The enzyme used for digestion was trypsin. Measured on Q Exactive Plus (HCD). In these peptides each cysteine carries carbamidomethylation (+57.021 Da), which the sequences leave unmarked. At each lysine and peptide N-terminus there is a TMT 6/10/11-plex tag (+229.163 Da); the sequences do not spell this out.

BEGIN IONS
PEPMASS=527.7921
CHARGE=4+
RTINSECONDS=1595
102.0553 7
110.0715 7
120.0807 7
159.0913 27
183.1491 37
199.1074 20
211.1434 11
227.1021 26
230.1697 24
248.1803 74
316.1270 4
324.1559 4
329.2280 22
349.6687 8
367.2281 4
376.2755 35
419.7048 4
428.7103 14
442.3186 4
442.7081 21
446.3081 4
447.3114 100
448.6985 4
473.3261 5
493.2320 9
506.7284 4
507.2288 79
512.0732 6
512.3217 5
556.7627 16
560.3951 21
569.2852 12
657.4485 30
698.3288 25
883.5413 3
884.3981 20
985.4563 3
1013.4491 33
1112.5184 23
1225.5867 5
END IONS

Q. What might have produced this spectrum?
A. HSDEWEVIPEPIAK
Chance of being right: 0.99
Close rivals: none close

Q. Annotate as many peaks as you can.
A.
447.31 y2
507.23 b6^2
183.15 IP-28 internal
376.28 y1
1013.45 b6
657.45 y4
159.09 imm(W)
227.10 PE internal
698.33 b4
230.17 whole tag
1112.52 b7
329.23 y4^2
560.40 y3
442.71 b5^2
199.11 PE-28 internal
556.76 b7^2
569.29 b3
211.14 IP internal
349.67 b4^2
110.07 imm(H)
102.06 imm(E)
367.23 b1
324.16 PEP internal
316.13 EW internal
883.54 y6
985.46 a6

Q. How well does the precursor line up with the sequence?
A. Compared with the calculated m/z (527.7912), the error amounts to +1.8 ppm.

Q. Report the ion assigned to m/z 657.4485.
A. m/z 657.4485: y4, the last 4 residues (PIAK), charge 1+.

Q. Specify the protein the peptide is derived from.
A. Deoxycytidine kinase 2 (DCK2, Q5ZJM7), residues 47 to 60.